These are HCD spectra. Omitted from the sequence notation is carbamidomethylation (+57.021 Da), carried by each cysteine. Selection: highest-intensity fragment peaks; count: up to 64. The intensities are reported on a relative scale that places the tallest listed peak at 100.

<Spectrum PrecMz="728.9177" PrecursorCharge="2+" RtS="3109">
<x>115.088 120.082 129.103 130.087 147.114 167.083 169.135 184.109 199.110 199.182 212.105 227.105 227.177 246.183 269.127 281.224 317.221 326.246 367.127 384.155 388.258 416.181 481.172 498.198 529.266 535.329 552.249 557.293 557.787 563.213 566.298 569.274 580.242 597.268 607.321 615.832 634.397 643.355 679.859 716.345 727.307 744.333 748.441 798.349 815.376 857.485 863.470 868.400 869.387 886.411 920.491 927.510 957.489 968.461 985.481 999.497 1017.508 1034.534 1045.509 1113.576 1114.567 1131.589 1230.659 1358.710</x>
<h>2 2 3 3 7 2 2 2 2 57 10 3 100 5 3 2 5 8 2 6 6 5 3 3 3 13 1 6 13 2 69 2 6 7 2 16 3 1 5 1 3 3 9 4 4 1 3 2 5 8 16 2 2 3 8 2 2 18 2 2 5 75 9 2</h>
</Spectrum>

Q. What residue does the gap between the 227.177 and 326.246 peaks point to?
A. Gap of 99.069 observed, consistent with residue mass 99.068 for valine (V).

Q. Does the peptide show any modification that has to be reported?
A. No, none.

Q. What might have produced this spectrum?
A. IIVPNGDNVFAAVK (0.99)

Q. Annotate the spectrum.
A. Imm-F = 120.08, y1-H2O = 129.10, y1-NH3 = 130.09, y1 = 147.11, PN-CO internal = 184.11, a2 = 199.18, PN internal = 212.11, b2 = 227.18, y2 = 246.18, PNG internal = 269.13, y3 = 317.22, b3 = 326.25, PNGD internal = 384.16, y4 = 388.26, PNGDN internal = 498.20, y5 = 535.33, y11-H2O++ = 557.29, y11-NH3++ = 557.79, y11++ = 566.30, PNGDNV internal = 597.27, y12-NH3++ = 607.32, y12++ = 615.83, y6 = 634.40, y7 = 748.44, y8 = 863.47, y9 = 920.49, y10-NH3 = 1017.51, y10 = 1034.53, y11-H2O = 1113.58, y11-NH3 = 1114.57, y11 = 1131.59, y12 = 1230.66

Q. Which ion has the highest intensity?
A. m/z 227.177 is identified as b2, representing the first 2 residues (II), charge 1+.

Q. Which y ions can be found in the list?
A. y1, y2, y3, y4, y5, y6, y7, y8, y9, y10, y11 and y12.

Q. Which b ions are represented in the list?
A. b2 and b3.

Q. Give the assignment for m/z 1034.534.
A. What appears at m/z 1034.534 is y10, namely the last 10 residues (NGDNVFAAVK), charge 1+.